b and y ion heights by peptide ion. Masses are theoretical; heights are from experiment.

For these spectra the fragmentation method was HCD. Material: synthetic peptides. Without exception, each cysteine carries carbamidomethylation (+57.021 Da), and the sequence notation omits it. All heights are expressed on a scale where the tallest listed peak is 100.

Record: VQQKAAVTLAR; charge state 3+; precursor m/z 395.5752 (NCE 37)
175.119 ... 91% [y1]
228.134 ... 22% [b2]
246.156 ... 34% [y2]
278.166 ... 1% [b5^2]
356.193 ... 8% [b3]
359.240 ... 41% [y3]
415.266 ... 2% [y8^2]
460.288 ... 100% [y4]
484.288 ... 3% [b4]
555.325 ... 11% [b5]
559.356 ... 36% [y5]
626.362 ... 7% [b6]
630.393 ... 46% [y6]
701.430 ... 70% [y7]
829.525 ... 20% [y8]

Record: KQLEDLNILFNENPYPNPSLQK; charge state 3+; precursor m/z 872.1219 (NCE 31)
147.113 ... 5% [y1]
257.161 ... 8% [b2]
275.171 ... 9% [y2]
364.203 ... 1% [b6^2]
370.245 ... 4% [b3]
388.255 ... 6% [y3]
392.222 ... 13% [y7^2]
421.224 ... 6% [b7^2]
473.753 ... 4% [y8^2]
475.287 ... 3% [y4]
477.766 ... 11% [b8^2]
499.287 ... 4% [b4]
522.280 ... 12% [y9^2]
534.308 ... 5% [b9^2]
572.340 ... 47% [y5]
579.301 ... 5% [y10^2]
607.843 ... 2% [b10^2]
614.314 ... 8% [b5]
664.864 ... 1% [b11^2]
686.383 ... 7% [y6]
727.398 ... 9% [b6]
729.385 ... 9% [b12^2]
783.436 ... 100% [y7]
786.407 ... 1% [b13^2]
834.933 ... 1% [b14^2]
841.441 ... 33% [b7]
946.499 ... 12% [y8]
954.525 ... 40% [b8]
1043.552 ... 56% [y9]
1067.609 ... 27% [b9]
1157.595 ... 11% [y10]
1214.678 ... 11% [b10]
1286.638 ... 3% [y11]
1328.721 ... 3% [b11]
1400.680 ... 5% [y12]
1457.763 ... 3% [b12]
1547.749 ... 3% [y13]
1571.806 ... 4% [b13]

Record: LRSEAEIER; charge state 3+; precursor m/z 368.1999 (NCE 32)
175.119 ... 89% [y1]
179.116 ... 1% [b3^2]
209.126 ... 5% [y3^2]
243.637 ... 4% [b4^2]
270.192 ... 19% [b2]
279.156 ... 1% [b5^2]
304.162 ... 77% [y2]
357.224 ... 14% [b3]
400.219 ... 5% [b7^2]
417.246 ... 87% [y3]
486.267 ... 100% [b4]
495.254 ... 4% [y8^2]
546.288 ... 30% [y4]
557.304 ... 45% [b5]
617.325 ... 6% [y5]
686.347 ... 23% [b6]

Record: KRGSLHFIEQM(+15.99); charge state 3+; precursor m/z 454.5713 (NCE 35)
166.053 ... 43% [y1]
271.674 ... 1% [b5^2]
285.203 ... 1% [b2]
294.112 ... 2% [y2]
340.204 ... 81% [b6^2]
413.738 ... 100% [b7^2]
429.257 ... 1% [b4]
470.280 ... 35% [b8^2]
534.801 ... 39% [b9^2]
542.341 ... 7% [b5]
598.830 ... 8% [b10^2]
679.400 ... 13% [b6]
826.468 ... 5% [b7]
1068.595 ... 1% [b9]

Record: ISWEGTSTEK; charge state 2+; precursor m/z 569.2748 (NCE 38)
147.113 ... 22% [y1]
201.123 ... 21% [b2]
276.155 ... 20% [y2]
377.203 ... 33% [y3]
464.235 ... 41% [y4]
565.283 ... 17% [y5]
622.304 ... 100% [y6]
751.347 ... 84% [y7]
937.426 ... 30% [y8]
1024.458 ... 50% [y9]

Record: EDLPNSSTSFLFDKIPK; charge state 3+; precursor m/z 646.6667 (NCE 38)
147.113 ... 16% [y1]
244.166 ... 100% [y2]
245.077 ... 53% [b2]
357.250 ... 7% [y3]
358.161 ... 1% [b3]
374.224 ... 4% [y6^2]
430.766 ... 1% [y7^2]
485.345 ... 9% [y4]
598.340 ... 1% [y10^2]
600.372 ... 10% [y5]
742.393 ... 2% [y13^2]
747.440 ... 17% [y6]
790.920 ... 3% [y14^2]
860.524 ... 7% [y7]
1007.592 ... 4% [y8]
1094.625 ... 5% [y9]
1195.672 ... 3% [y10]
1282.704 ... 1% [y11]
1369.736 ... 1% [y12]

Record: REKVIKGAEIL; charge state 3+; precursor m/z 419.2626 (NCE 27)
132.102 ... 40% [y1]
245.186 ... 3% [y2]
257.161 ... 1% [b4^2]
286.151 ... 1% [b2]
313.703 ... 1% [b5^2]
377.750 ... 4% [b6^2]
406.261 ... 1% [b7^2]
414.246 ... 3% [b3]
441.780 ... 6% [b8^2]
506.301 ... 100% [b9^2]
513.314 ... 3% [b4]
562.843 ... 93% [b10^2]
626.398 ... 8% [b5]
630.382 ... 1% [y6]
743.466 ... 1% [y7]
754.493 ... 8% [b6]
811.515 ... 1% [b7]
882.552 ... 2% [b8]
1011.595 ... 2% [b9]

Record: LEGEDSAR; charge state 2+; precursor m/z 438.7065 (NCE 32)
175.119 ... 19% [y1]
243.134 ... 22% [b2]
333.188 ... 19% [y3]
448.215 ... 8% [y4]
577.258 ... 5% [y5]
634.279 ... 100% [y6]
763.322 ... 32% [y7]

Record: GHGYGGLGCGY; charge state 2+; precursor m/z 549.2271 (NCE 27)
182.081 ... 65% [y1]
195.088 ... 9% [b2]
239.103 ... 100% [y2]
252.109 ... 6% [b3]
321.653 ... 3% [b7^2]
350.164 ... 8% [b8^2]
399.133 ... 27% [y3]
415.172 ... 7% [b4]
430.179 ... 4% [b9^2]
456.155 ... 13% [y4]
458.690 ... 5% [b10^2]
472.194 ... 8% [b5]
529.215 ... 13% [b6]
569.239 ... 3% [y5]
626.260 ... 2% [y6]
642.299 ... 57% [b7]
683.282 ... 3% [y7]
699.321 ... 49% [b8]
859.352 ... 88% [b9]
903.367 ... 1% [y9]
916.373 ... 56% [b10]